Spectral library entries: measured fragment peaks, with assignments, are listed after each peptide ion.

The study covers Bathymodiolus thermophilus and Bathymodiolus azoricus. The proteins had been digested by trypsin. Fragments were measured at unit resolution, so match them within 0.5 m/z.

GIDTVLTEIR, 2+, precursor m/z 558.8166
171.19 11
175.14 28 y1
234.22 17
262.11 15
286.22 24 b3
288.25 140 y2
387.25 30 b4
417.38 200 y3
440.22 13
442.29 10
450.39 16
458.42 30 a5
464.82 11
468.28 193 b5-H2O
473.69 12
476.37 11
486.16 478 b5
487.18 10 b5 isotope
496.94 19
518.34 305 y4
519.24 11 y4 isotope
520.47 23
521.31 10
530.24 10
531.66 13
535.92 14
537.04 16
538.00 25
539.51 27
540.77 48
541.81 11
546.65 39
547.96 12
549.88 593 precursor-H2O^2
551.07 19
552.10 15
581.29 46 b6-H2O
599.41 184 b6
613.33 25
620.82 14
631.44 999 y5
632.23 11
671.10 49
673.08 12
682.35 35 b7-H2O
699.85 34
700.49 116 b7
706.33 66
707.12 91
730.52 62 y6
732.67 12
811.40 67 b8-H2O
828.91 28
829.53 109 b8
831.63 48 y7
924.27 18
942.38 140 b9
946.59 100 y8
Confidence: 0.99